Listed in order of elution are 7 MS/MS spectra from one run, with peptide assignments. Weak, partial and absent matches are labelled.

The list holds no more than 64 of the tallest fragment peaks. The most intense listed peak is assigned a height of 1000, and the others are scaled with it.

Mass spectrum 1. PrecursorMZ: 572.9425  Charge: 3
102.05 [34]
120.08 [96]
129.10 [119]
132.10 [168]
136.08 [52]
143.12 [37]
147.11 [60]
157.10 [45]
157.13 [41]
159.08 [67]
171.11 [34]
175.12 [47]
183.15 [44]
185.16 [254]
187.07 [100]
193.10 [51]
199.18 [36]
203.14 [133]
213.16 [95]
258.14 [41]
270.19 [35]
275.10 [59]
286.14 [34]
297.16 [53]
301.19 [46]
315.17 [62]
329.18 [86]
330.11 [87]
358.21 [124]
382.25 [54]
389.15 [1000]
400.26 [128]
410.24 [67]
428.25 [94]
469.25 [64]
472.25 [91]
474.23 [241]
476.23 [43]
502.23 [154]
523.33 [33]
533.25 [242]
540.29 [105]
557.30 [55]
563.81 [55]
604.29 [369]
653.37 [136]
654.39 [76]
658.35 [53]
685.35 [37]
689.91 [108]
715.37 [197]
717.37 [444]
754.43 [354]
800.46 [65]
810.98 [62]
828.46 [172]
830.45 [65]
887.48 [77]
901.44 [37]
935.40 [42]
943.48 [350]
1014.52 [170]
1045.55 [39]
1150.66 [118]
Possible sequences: {"EAM[Oxidation]AAFGKDEVYLEK": "60%"}
What each peak is: 147.11 = y1, 685.35 = y12++, 129.10 = y1-H2O, 258.14 = y2-H2O, 330.11 = b3-H2O, 102.05 = a1, 120.08 = F immonium, 136.08 = Y immonium
Likely co-fragmented peptide: IRTGETGIDAI, charge 2, m/z 573.31; its peaks: 132.10 = y1, 203.14 = y2, 270.19 = b2, 557.30 = b5, 658.35 = b6, 715.37 = b7, 828.46 = b8, 943.48 = b9, 1014.52 = b10

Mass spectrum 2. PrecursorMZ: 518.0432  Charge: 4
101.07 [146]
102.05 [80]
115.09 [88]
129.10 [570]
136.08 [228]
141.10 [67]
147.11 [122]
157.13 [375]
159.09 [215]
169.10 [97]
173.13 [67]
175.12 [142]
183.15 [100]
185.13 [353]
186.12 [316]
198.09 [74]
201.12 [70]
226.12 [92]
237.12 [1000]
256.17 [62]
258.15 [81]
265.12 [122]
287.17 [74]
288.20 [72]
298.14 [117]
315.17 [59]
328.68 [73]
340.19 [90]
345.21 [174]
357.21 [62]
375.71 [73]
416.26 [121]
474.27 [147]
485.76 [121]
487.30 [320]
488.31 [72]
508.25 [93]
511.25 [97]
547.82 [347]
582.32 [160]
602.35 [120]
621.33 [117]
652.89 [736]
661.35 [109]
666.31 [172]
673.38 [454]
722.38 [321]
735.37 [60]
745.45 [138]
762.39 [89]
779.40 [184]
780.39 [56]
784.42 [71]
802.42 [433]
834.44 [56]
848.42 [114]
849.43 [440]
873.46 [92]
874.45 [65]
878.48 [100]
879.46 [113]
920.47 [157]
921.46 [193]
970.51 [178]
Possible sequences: {"TYDSIGKPLPGRPNVVISR": "90%"}
What each peak is: 175.12 = y1, 547.82 = y10++, 652.89 = y12++, 745.45 = y14++, 602.35 = y17+++, 265.12 = b2, 237.12 = a2, 258.15 = internal SIG, 136.08 = Y immonium
Likely co-fragmented peptide: VKEPQPAEWAQLR, charge 3, m/z 517.95; its peaks: 288.20 = y2, 357.21 = b3, 416.26 = y3, 487.30 = y4, 582.32 = b5, 673.38 = y5, 802.42 = y6, 873.46 = y7, 879.46 = b8, 970.51 = y8

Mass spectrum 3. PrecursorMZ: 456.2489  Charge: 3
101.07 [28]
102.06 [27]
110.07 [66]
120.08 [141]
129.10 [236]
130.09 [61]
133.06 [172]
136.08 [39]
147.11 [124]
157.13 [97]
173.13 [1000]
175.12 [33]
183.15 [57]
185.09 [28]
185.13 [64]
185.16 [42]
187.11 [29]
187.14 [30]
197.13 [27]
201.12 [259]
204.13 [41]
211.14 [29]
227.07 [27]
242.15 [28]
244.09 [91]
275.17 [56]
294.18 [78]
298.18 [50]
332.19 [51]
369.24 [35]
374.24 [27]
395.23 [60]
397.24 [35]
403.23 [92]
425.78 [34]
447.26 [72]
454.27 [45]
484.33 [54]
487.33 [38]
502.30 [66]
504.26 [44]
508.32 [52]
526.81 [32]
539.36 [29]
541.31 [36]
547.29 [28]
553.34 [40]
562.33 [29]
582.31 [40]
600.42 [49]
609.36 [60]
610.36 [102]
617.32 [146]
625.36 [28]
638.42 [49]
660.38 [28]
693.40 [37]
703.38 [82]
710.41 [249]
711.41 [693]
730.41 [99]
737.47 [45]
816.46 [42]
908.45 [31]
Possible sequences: {"DQASDIHILVAGK": "90%"}
What each peak is: 147.11 = y1, 204.13 = y2, 275.17 = y3, 374.24 = y4, 487.33 = y5, 600.42 = y6, 737.47 = y7, 369.24 = y7++, 425.78 = y8++, 526.81 = y10++, 562.33 = y11++, 244.09 = b2, 582.31 = b11++, 129.10 = y1-H2O, 130.09 = y1-NH3, 187.11 = y2-NH3, 227.07 = b2-NH3, 101.07 = Q immonium, 110.07 = H immonium
Likely co-fragmented peptide: IKPSLVLDVAGQK, charge 3, m/z 456.61; its peaks: 332.19 = y3, 403.23 = y4, 502.30 = y5, 539.36 = b5, 617.32 = y6, 638.42 = b6, 730.41 = y7

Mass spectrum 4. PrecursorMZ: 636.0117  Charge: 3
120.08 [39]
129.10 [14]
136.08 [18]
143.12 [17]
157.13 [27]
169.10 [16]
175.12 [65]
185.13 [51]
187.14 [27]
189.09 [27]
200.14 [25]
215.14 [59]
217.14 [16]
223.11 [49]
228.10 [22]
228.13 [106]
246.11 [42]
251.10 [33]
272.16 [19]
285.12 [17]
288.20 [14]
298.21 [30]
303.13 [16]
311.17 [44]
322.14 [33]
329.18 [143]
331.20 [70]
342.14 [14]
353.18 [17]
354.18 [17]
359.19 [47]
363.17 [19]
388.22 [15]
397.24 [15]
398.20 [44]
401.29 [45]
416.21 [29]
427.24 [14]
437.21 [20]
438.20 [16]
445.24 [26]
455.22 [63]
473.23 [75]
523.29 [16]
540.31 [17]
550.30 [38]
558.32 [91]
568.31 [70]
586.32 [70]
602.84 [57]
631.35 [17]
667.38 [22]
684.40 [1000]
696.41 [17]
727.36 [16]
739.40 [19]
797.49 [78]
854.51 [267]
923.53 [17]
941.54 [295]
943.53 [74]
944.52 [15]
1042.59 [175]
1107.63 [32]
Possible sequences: {"LAIMDTGPPSNLHLSAIR": "90%"}
What each peak is: 175.12 = y1, 288.20 = y2, 696.41 = y6, 1107.63 = y10, 602.84 = y11++, 631.35 = y12++, 739.40 = y14++, 185.13 = b2, 298.21 = b3, 157.13 = a2
Likely co-fragmented peptide: GGITSGIPADLIR, charge 2, m/z 635.36; its peaks: 228.13 = b3, 329.18 = b4, 401.29 = y3, 416.21 = b5, 473.23 = b6, 586.32 = b7, 684.40 = y6, 797.49 = y7, 854.51 = y8, 941.54 = y9, 1042.59 = y10

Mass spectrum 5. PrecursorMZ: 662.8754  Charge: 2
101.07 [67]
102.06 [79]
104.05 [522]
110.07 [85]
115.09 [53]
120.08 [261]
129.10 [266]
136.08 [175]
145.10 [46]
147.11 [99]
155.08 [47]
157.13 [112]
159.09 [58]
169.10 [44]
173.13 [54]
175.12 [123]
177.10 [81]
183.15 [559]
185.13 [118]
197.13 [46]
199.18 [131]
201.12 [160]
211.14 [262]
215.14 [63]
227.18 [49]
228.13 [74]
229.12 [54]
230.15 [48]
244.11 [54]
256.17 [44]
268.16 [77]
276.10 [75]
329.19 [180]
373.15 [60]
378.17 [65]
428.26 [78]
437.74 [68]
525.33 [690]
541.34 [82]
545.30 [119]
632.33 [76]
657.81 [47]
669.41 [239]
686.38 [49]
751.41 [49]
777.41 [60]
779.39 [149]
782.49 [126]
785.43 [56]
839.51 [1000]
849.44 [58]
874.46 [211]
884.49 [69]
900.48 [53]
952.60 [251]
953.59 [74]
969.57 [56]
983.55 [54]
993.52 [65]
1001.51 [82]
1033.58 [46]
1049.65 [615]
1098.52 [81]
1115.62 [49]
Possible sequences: {"SGMPIGLQIVGPR": "99%"}
What each peak is: 175.12 = y1, 329.19 = y3, 428.26 = y4, 541.34 = y5, 669.41 = y6, 782.49 = y7, 839.51 = y8, 952.60 = y9, 1049.65 = y10, 525.33 = y10++, 276.10 = b3, 373.15 = b4, 155.08 = internal GP, 183.15 = internal PI-CO, 211.14 = internal PI, 268.16 = internal PIG, 101.07 = Q immonium, 104.05 = M immonium

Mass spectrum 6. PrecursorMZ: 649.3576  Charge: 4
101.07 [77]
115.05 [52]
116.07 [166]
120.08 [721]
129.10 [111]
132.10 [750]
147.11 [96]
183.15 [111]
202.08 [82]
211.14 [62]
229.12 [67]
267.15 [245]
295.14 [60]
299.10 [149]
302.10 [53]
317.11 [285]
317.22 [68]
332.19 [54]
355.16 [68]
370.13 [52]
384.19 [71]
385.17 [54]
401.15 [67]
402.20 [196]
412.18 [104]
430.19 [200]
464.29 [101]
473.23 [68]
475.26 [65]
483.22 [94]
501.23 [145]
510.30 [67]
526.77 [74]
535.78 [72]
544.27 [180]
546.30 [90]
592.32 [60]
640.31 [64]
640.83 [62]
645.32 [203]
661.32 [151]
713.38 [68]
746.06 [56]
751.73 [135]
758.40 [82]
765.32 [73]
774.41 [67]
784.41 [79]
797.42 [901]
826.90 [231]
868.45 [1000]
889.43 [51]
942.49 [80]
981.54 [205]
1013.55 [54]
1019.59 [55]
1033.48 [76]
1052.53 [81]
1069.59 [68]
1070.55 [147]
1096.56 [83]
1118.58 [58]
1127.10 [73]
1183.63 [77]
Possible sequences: {"EGDVSKPTKQPGTVDKPFLLDPLL": "90%"}
What each peak is: 132.10 = y1, 302.10 = b3, 942.49 = b9, 1070.55 = b10, 535.78 = b10++, 1069.59 = b20++, 713.38 = b20+++, 1127.10 = b21++, 751.73 = b21+++, 981.54 = y18-NH3++, 1052.53 = b10-H2O, 526.77 = b10-H2O++, 1118.58 = b21-NH3++, 384.19 = internal QPGT, 101.07 = Q immonium, 120.08 = F immonium
Likely co-fragmented peptide: GGSDLAFGEFGLK, charge 2, m/z 649.32; its peaks: 115.05 = b2, 147.11 = y1, 202.08 = b3, 317.11 = b4, 317.22 = y3, 430.19 = b5, 464.29 = y4, 501.23 = b6, 797.42 = y7, 868.45 = y8, 1096.56 = y10

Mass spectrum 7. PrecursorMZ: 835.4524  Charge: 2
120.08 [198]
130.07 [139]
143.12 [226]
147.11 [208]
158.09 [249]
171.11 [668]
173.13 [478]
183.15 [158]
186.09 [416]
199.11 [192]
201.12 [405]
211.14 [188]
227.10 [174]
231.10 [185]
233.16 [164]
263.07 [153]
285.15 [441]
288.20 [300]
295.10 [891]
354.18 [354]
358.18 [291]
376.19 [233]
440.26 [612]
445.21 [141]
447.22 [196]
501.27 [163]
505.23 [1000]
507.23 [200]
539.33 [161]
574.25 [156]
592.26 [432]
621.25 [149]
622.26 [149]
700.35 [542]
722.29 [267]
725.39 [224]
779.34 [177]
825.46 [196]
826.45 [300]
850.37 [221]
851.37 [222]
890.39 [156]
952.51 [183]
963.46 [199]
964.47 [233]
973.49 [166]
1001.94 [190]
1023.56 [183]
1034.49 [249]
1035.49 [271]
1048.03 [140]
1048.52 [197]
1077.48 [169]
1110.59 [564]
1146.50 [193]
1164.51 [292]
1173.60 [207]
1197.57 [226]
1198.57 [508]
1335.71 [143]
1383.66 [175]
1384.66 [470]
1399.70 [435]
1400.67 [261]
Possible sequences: {"LFDALSANIADVPPAR": "50%", "LFDALSANLADVPPAR": "50%"}
The I/L forms fit the peaks equally well.
What each peak is (best match): 440.26 = y4, 539.33 = y5, 725.39 = y7, 952.51 = y9, 1023.56 = y10, 1110.59 = y11, 376.19 = b3, 447.22 = b4, 158.09 = y1-NH3, 358.18 = b3-H2O, 233.16 = a2, 826.45 = p-H2O++, 120.08 = F immonium
Likely co-fragmented peptide: TPTYGSDPAWSPLM[Oxidation]E, charge 2, m/z 834.36; its peaks: 199.11 = b2, 295.10 = y2, 505.23 = y4, 592.26 = y5, 722.29 = b7, 890.39 = b9

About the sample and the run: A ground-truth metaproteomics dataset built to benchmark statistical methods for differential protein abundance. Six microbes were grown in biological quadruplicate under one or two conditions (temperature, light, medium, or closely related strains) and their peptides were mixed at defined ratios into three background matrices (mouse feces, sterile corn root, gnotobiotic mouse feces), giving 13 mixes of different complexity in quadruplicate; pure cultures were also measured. Protease for the digest: trypsin. MS2 spectra: HCD, acquired on Orbitrap Exploris 480.